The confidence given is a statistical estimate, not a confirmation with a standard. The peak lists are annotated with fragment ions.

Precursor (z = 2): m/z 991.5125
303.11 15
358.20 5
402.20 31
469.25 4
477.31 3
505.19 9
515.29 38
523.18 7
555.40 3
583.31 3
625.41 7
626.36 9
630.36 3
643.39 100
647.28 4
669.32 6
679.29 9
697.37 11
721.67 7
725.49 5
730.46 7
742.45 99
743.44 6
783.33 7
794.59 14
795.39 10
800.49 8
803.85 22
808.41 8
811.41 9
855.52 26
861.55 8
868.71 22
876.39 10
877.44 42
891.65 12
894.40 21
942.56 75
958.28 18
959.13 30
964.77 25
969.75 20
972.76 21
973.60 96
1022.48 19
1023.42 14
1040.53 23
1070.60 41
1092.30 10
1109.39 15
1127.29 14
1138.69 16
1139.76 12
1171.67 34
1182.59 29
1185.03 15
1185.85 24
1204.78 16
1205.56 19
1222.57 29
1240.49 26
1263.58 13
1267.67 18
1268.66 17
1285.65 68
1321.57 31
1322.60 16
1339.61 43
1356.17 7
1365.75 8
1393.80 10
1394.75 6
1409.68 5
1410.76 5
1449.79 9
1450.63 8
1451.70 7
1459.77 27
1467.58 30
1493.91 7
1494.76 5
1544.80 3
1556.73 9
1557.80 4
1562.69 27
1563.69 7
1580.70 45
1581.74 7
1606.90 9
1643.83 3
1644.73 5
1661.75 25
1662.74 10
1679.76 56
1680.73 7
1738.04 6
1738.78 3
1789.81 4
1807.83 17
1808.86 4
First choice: no confident match

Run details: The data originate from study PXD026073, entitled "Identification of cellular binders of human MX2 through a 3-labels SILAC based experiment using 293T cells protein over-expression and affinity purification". The analysed material came from Homo sapiens. Experimental condition: strain: 293T; material: cell lysate; extract: streptavidin affinity purification. Cleavage enzyme: trypsin. Instrument = LTQ Orbitrap Velos. The fragment scans are low resolution (about ±0.5 m/z).